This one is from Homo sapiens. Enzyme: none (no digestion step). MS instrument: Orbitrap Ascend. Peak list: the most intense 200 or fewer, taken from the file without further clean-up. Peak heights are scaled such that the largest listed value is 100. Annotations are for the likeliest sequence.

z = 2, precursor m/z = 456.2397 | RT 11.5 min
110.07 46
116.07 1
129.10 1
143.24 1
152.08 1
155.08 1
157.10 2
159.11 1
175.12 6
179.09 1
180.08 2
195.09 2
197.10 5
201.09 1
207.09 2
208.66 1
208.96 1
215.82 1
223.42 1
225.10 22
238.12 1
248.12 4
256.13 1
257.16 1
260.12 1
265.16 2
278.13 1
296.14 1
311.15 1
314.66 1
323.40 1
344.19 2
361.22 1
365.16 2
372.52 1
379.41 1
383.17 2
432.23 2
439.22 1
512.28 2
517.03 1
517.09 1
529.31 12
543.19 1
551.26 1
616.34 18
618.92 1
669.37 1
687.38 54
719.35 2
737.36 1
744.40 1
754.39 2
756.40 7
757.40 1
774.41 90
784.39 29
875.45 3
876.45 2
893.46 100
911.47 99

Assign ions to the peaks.
110.07 H immonium, 175.12 y1, 197.10 a2, 207.09 b2-H2O, 225.10 b2, 238.12 internal ASP-H2O, 256.13 internal ASP, 257.16 y2-NH3, 265.16 y5 2+, 278.13 b3-H2O, 296.14 b3, 344.19 y7 2+, 361.22 y3, 365.16 b4-H2O, 383.17 b4, 512.28 y5-NH3, 529.31 y5, 551.26 b6, 616.34 y6, 669.37 y7-H2O, 687.38 y7, 719.35 b8-H2O, 737.36 b8, 756.40 y8-H2O, 774.41 y8, 911.47 p

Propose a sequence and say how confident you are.
HSASPASVR
Assignment confidence: 0.99
Also possible: nothing close

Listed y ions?
y1, y3, y5, y6, y7 and y8.

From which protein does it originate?
NHS-like protein 3 (NHSL3, Q9P206), residues 324 to 332.

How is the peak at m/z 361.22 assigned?
You are looking at y3 at m/z 361.22, which corresponds to the last 3 residues (SVR), charge 1+.

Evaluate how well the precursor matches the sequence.
The error is +3.0 ppm, given a calculated m/z of 456.2383.